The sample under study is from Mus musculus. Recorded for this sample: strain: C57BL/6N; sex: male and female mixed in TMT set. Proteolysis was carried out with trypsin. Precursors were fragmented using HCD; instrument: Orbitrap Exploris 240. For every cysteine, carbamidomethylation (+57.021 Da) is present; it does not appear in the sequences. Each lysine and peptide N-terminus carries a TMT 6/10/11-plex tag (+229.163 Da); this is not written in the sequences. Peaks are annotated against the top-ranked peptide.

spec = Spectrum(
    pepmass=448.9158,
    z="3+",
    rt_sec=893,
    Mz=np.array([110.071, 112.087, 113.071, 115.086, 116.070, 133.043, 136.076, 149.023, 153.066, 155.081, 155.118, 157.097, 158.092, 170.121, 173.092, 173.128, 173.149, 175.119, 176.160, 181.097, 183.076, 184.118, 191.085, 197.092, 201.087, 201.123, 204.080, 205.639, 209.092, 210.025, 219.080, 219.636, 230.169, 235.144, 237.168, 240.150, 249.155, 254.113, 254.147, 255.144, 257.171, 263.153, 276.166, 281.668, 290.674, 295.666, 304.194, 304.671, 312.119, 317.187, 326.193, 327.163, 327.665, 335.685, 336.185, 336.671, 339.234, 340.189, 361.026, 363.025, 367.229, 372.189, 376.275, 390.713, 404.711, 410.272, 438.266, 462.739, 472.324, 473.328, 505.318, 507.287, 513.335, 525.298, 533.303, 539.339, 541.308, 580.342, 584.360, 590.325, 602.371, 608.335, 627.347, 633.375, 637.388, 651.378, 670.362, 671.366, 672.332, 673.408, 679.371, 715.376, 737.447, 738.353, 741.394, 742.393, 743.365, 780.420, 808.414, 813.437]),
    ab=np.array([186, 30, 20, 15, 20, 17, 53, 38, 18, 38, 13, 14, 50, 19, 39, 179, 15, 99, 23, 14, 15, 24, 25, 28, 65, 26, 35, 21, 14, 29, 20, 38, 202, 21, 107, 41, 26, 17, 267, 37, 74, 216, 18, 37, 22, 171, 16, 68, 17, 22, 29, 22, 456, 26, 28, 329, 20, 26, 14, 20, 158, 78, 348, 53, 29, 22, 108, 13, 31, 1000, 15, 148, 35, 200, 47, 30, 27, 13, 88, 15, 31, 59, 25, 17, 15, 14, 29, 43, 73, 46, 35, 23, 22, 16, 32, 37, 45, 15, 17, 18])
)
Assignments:
376.275 y1 +K
473.328 y2 +P
237.168 y2++
602.371 y3 +E
673.408 y4 +A
367.229 b1 +H
184.118 b1++
438.266 b2 +A
219.636 b2++
525.298 b3 +S
263.153 b3++
672.332 b4 +M(+15.99)
336.671 b4++
743.365 b5 +A
372.189 b5++
584.360 y3-H2O
507.287 b3-H2O
254.147 b3-H2O++
608.335 b4-CH4SO
327.665 b4-H2O++
679.371 b5-CH4SO
808.414 b6-CH4SO
339.234 a1
410.272 a2
715.376 a5
173.092 int AE-CO
183.076 int AE-H2O
191.085 int M(+15.99)A-CO
201.087 int AE
219.080 int M(+15.99)A
110.071 H immonium
230.169 tag ion
What it could be:
#1 HASM(+15.99)AEPK, 99%
Modifications: oxidation on M4; Elemental formula: C52[13C]8H99N13[15N]2O17S; Monoisotopic mass: 1343.7273 Da; Error: -1.3 ppm; Cleavages seen: 7 of 7; From protein: Beta-2-microglobulin (B2m, P01887); Position in protein: 104-111; Neutral mass: 1343.726 Da